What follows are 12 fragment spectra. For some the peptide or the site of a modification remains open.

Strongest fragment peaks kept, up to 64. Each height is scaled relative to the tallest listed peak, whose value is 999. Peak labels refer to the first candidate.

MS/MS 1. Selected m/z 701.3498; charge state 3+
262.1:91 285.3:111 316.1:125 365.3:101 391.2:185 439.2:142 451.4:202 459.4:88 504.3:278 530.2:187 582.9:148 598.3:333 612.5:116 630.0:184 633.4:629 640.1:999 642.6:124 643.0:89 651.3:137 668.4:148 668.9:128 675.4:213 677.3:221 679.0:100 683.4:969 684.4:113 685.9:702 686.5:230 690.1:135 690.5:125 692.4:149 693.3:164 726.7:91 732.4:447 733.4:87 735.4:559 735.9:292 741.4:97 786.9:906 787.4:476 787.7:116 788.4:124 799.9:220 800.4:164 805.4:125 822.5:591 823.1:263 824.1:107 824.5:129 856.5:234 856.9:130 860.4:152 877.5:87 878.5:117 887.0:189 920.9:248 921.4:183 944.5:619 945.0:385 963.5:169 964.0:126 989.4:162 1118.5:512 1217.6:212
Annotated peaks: 262.1 is y2, 391.2 is y3, 459.4 is b4, 504.3 is y4, 530.2 is b5, 582.9 is y7^2, 633.4 is y5, 640.1 is y8^2, 685.9 is b9^2, 693.3 is b6, 732.4 is y6, 733.4 is y6 M+1, 735.4 is b10^2, 786.9 is y10^2, 799.9 is b11^2, 822.5 is y11^2, 824.5 is b7, 856.5 is b12^2, 887.0 is y12^2, 920.9 is b13^2, 944.5 is y13^2
Peptide matches: {"DVDEAYMNK(+304.21)VELESR": "near certain"}
Protein: Keratin, type II cytoskeletal 8 (KRT8, P05787)

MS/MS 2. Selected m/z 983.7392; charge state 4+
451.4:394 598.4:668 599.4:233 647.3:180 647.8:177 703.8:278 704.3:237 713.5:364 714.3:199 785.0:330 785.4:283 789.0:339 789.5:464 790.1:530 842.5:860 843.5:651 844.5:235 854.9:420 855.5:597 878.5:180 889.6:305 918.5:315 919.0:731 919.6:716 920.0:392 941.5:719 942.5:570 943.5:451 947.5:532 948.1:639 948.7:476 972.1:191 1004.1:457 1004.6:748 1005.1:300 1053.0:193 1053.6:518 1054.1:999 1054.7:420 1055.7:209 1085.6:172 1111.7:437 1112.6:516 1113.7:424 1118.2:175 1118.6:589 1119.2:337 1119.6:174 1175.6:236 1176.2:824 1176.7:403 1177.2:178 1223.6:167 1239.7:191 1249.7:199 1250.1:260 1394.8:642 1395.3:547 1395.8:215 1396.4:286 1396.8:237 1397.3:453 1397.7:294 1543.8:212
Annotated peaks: 451.4 is y1, 647.8 is y10^2 or b11^2, 785.4 is y20^3, 855.5 is b6, 918.5 is b17^2, 1175.6 is b22^2 or y9-H2O, 1223.6 is b10
Peptide matches: {"(+304.21)-DGGFSSPSPSAAAAAQEVRSATDGN(+0.98)TSTTPPTSAK(+304.21) at M+1": "toss-up", "(+304.21)-DGGFSSPSPSAAAAAQ(+0.98)EVRSATDGNTSTTPPTSAK(+304.21) at M+1": "long shot"}

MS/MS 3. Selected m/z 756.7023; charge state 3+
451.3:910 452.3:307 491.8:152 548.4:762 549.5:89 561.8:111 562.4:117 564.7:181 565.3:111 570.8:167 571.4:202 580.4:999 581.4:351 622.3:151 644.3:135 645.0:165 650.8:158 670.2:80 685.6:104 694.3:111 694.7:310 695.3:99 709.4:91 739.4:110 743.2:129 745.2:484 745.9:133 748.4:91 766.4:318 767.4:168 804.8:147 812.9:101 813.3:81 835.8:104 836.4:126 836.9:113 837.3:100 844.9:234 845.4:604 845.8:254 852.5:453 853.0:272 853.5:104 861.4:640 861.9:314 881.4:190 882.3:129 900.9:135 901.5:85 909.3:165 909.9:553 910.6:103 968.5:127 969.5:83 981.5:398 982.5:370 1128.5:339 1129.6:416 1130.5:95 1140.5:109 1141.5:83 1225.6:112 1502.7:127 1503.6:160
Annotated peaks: 451.3 is y1, 452.3 is y1 M+1, 561.8 is y7-H2O^2, 564.7 is b7^2, 570.8 is y7^2, 580.4 is y2, 581.4 is y2 M+1, 622.3 is b3 or b8^2, 644.3 is y8^2, 650.8 is b9^2, 694.7 is b10^2, 766.4 is y3, 767.4 is y3 M+1, 845.4 is b12^2, 852.5 is b5, 881.4 is y4, 882.3 is y4 M+1, 909.3 is b13^2, 968.5 is y5, 969.5 is y5 M+1, 981.5 is b6, 1128.5 is b7, 1140.5 is y7, 1141.5 is y7 M+1, 1225.6 is b8-H2O, 1502.7 is b11
Peptide matches: {"(+304.21)-SMVTEEFN(+0.98)GSDWEK(+304.21)": "very likely"}
Protein: Centromere protein V (CENPV, Q7Z7K6)

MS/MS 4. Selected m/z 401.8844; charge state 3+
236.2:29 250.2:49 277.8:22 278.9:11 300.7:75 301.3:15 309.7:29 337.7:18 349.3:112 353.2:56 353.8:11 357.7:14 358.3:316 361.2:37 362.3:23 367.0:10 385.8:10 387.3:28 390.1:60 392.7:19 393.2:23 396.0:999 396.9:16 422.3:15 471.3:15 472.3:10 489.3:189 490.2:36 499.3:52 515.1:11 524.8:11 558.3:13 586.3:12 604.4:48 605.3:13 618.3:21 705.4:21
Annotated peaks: 236.2 is y4-H2O^2, 250.2 is b2^2, 300.7 is b3^2, 349.3 is b4-H2O^2, 353.2 is y6^2, 358.3 is b4^2, 361.2 is y3, 362.3 is b1, 396.0 is prec-H2O^3, 489.3 is y4, 490.2 is y4 M+1, 499.3 is b2, 604.4 is y5, 605.3 is y5 M+1, 705.4 is y6
Peptide matches: {"(+304.21)-GHTN(+0.98)QVSR": "very likely", "(+304.21)-GHTNQ(+0.98)VSR": "long shot"}
The peaks do not settle the modification site.
Protein: WD repeat-containing protein 1 (WDR1, O75083)

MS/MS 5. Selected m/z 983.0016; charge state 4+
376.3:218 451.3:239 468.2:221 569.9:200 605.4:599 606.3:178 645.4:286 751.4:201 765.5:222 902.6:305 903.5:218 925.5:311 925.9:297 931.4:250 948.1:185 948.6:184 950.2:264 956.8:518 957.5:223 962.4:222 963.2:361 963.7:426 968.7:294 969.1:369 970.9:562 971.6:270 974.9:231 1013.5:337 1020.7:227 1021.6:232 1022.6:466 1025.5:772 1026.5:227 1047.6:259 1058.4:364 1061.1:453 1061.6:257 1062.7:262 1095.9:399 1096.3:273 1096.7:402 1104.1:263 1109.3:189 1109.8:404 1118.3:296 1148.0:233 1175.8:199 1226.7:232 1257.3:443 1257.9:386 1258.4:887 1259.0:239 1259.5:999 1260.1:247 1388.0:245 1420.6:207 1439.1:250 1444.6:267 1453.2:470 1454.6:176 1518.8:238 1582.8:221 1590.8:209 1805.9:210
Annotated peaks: 376.3 is b4^2, 451.3 is y1, 468.2 is b1, 569.9 is y7^2, 605.4 is y3, 606.3 is y3 M+1, 751.4 is b4, 765.5 is y4, 956.8 is y14^2, 970.9 is y19^3, 1013.5 is y15^2, 1020.7 is b7, 1025.5 is y6, 1026.5 is y6 M+1, 1096.7 is b14^2, 1453.2 is b20^2, 1582.8 is b22^2
Peptide matches: {"(+304.21)-YLGIPGDK(+304.21)EYC(+57.02)ISSDDLFSLPYC(+57.02)PGK(+304.21) and a sodium ion in place of a proton (+21.982 Da), position not fixed by the fragments": "toss-up"}

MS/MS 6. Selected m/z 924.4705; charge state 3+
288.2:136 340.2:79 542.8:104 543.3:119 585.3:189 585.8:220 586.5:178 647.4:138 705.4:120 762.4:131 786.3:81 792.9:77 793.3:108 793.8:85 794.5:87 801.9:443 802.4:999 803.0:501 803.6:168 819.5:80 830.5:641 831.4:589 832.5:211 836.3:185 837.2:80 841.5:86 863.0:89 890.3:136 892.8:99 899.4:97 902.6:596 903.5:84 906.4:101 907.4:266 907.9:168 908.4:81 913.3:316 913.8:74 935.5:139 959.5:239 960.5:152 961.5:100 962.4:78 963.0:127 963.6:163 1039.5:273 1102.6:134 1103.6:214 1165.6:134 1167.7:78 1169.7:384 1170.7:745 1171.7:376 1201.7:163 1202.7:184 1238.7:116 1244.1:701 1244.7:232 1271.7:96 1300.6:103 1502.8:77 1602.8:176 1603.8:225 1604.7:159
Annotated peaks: 585.3 is y10^2, 647.4 is b4, 762.4 is b5, 786.3 is y14^2, 792.9 is b14-H2O^2, 801.9 is b14^2, 819.5 is b6, 830.5 is y7, 841.5 is b15-H2O^2, 899.4 is b7-NH3, 907.4 is b16^2, 959.5 is y8, 960.5 is y8 M+1, 1102.6 is b9, 1103.6 is y21-H2O^2, 1167.7 is y23-H2O^2, 1169.7 is y10, 1201.7 is b10, 1602.8 is b14
Peptide matches: {"(+304.21)-DGAVN(+0.98)GPSVVGDQTPIEPQTSIER": "very likely"}
Protein: Nuclear autoantigenic sperm protein (NASP, P49321)

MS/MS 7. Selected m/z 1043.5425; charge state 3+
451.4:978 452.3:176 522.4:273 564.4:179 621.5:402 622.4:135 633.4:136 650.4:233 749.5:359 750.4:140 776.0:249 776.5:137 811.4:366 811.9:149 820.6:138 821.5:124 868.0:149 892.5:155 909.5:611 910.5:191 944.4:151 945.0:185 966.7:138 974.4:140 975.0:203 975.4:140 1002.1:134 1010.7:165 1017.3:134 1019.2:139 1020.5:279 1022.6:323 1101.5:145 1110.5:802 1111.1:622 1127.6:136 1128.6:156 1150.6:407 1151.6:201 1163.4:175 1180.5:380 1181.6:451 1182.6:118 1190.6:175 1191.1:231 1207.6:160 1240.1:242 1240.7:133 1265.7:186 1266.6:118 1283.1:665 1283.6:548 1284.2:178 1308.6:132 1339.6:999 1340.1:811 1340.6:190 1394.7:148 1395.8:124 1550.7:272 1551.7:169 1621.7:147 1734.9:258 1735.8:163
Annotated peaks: 451.4 is y1, 452.3 is y1 M+1, 564.4 is y2, 621.5 is y3, 622.4 is y3 M+1, 633.4 is y8^2, 749.5 is y4, 750.4 is y4 M+1, 776.0 is b11^2, 811.4 is b12^2, 868.0 is b13^2, 892.5 is y5-NH3, 909.5 is y5, 910.5 is y5 M+1, 1020.5 is b6-NH3, 1022.6 is y6, 1101.5 is b17-H2O^2, 1110.5 is b17^2, 1150.6 is b7 or y7, 1181.6 is b18-H2O^2, 1190.6 is b18^2 or b8-NH3, 1207.6 is b8, 1265.7 is y8, 1266.6 is y8 M+1, 1283.1 is b20^2, 1308.6 is b9, 1339.6 is b21^2, 1394.7 is y9, 1395.8 is y9 M+1, 1550.7 is b11, 1551.7 is b11 M+1, 1621.7 is b12, 1734.9 is b13, 1735.8 is b13 M+1
Peptide matches: {"(+304.21)-WNTDN(+0.98)TLGTEIAIEDQIC(+57.02)QGLK(+304.21)": "likely", "(+304.21)-WN(+0.98)TDNTLGTEIAIEDQIC(+57.02)QGLK(+304.21)": "long shot"}
The peaks do not settle the modification site.
Protein: Non-selective voltage-gated ion channel VDAC2 (VDAC2, P45880)

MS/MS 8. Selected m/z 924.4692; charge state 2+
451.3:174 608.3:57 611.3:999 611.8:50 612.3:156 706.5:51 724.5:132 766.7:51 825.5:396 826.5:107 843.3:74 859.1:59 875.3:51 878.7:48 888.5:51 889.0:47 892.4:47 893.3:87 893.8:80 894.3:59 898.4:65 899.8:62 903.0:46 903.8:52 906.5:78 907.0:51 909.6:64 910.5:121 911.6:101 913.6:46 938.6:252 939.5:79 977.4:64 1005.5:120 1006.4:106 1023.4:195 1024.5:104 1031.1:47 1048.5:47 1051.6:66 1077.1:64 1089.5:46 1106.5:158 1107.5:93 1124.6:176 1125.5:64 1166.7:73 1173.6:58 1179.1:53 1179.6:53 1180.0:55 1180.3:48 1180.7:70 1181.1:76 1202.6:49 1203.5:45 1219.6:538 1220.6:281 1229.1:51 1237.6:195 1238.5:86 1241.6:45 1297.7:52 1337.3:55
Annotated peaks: 451.3 is y1, 611.3 is y2, 706.5 is y3-H2O, 724.5 is y3, 825.5 is y4, 826.5 is y4 M+1, 892.4 is b7-H2O, 910.5 is b7, 938.6 is y5, 939.5 is y5 M+1, 1005.5 is b8-H2O, 1023.4 is b8, 1024.5 is b8 M+1, 1051.6 is y6, 1106.5 is b9-H2O, 1124.6 is b9, 1125.5 is b9 M+1, 1166.7 is y7, 1219.6 is b10-H2O, 1237.6 is b10, 1238.5 is b10 M+1, 1297.7 is y8
Peptide matches: {"NYSWMDIITIC(+57.02)K(+304.21)": "near certain"}
Protein: Acireductone dioxygenase (ADI1, Q9BV57)

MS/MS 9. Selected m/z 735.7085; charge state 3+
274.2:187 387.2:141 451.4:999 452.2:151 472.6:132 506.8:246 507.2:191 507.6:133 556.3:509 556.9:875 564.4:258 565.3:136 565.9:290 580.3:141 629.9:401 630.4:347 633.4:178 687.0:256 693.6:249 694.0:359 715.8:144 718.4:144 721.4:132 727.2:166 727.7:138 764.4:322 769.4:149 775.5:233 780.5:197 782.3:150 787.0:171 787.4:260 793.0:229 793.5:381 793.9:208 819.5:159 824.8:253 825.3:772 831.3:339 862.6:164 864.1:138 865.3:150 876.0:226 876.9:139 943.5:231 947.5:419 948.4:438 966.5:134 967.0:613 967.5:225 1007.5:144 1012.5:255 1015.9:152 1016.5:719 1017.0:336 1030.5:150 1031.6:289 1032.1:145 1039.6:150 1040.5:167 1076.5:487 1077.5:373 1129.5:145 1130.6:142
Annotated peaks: 274.2 is y2, 387.2 is y3, 629.9 is b8^2, 633.4 is b3, 715.8 is b10^2, 764.4 is b11-H2O^2, 775.5 is y6, 780.5 is b4, 787.0 is y13^2, 943.5 is b5, 947.5 is y8, 966.5 is b14^2, 1012.5 is b6-H2O, 1015.9 is b15^2, 1030.5 is b6, 1076.5 is y9, 1077.5 is y9 M+1, 1129.5 is b7
Peptide matches: {"(+304.21)-SLQFYSVEN(+0.98)GDC(+57.02)LLVR": "toss-up"}

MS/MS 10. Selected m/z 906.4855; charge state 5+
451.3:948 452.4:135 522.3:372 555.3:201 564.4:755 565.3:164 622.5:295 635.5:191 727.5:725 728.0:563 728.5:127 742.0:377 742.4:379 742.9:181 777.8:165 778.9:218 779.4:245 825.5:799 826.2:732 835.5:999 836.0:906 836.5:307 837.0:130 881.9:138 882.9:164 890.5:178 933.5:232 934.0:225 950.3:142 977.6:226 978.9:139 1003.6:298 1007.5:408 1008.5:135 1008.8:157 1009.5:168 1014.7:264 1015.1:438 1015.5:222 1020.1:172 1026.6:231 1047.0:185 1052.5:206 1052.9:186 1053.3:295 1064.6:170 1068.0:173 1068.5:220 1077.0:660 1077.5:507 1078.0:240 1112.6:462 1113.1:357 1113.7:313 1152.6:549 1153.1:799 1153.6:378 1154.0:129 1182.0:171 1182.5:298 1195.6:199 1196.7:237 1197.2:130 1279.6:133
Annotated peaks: 451.3 is y1, 452.4 is y1 M+1, 522.3 is y2, 635.5 is y3, 727.5 is b4-H2O, 778.9 is b11^2, 835.5 is b12^2, 933.5 is b14^2 or y6-NH3, 1020.1 is y15^2, 1068.5 is y16^2, 1112.6 is b17^2, 1152.6 is y18^2, 1196.7 is b19^2
Peptide matches: {"(+304.21)-LTLLHN(+0.98)GEPLYIPVTQEPAPMTEDLLEEQSEVLAK(+304.21) at M+1": "likely"}

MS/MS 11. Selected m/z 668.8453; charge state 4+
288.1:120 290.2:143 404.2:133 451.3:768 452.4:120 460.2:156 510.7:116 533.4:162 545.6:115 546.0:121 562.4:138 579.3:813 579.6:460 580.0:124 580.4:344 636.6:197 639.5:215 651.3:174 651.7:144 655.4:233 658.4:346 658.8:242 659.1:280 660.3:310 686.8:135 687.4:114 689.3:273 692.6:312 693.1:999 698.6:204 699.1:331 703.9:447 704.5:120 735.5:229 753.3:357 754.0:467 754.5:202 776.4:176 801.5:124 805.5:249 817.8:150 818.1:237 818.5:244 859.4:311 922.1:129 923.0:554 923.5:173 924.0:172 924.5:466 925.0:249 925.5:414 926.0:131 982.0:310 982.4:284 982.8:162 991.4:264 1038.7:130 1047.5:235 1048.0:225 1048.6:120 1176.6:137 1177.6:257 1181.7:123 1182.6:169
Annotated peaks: 290.2 is y2^2, 451.3 is y1, 452.4 is y1 M+1, 562.4 is y2-NH3, 579.3 is y2, 639.5 is b10^2, 692.6 is y3, 698.6 is y10^2, 703.9 is b11^2, 753.3 is b12^2, 818.1 is b13^2 or y13-H2O^2, 982.0 is b17-H2O^2, 991.4 is b17^2, 1038.7 is y7, 1047.5 is b18^2
Peptide matches: {"(+304.21)-GHAYSVTGAEEVESN(+0.98)GSLQK(+304.21)": "very likely"}
Protein: Calpain-2 catalytic subunit (CAPN2, P17655)

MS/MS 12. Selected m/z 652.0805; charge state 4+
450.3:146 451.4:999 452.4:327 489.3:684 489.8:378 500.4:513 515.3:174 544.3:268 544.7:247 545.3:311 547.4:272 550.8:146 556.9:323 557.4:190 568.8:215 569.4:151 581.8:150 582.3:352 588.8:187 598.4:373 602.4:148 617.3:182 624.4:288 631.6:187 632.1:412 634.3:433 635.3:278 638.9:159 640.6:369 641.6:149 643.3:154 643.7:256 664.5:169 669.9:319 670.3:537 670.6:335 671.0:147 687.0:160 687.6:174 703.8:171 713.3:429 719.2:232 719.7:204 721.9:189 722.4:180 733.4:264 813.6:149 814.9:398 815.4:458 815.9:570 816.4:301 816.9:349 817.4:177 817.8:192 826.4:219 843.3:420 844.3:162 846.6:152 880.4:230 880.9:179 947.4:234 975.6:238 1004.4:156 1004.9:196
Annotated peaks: 451.4 is y1, 452.4 is y1 M+1, 547.4 is b2, 598.4 is y2, 664.5 is b8^2, 703.8 is y9^2, 713.3 is y3, 721.9 is b9^2, 733.4 is b3, 814.9 is b11^2, 815.9 is y11^2, 846.6 is b4, 880.4 is y12^2, 975.6 is b5, 1004.4 is b14^2
Peptide matches: {"(+304.21)-IEWLESHQDADIEDFK(+304.21) with a sodium ion in place of a proton (+21.982 Da) (unlocalised)": "very likely"}
Protein: Endoplasmic reticulum chaperone BiP (HSPA5, P11021)

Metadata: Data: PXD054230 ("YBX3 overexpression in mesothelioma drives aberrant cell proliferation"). The sample comes from Homo sapiens. Sample details: material: cultured cells; mixed conditions: mesothelioma patient-derived cell lines 7T, 8T, 13T and healthy primary control cells. Digestion protease: trypsin. Spectra were acquired by CID fragmentation; the instrument was Orbitrap Fusion Lumos. Fragment m/z values are accurate only to about 0.5.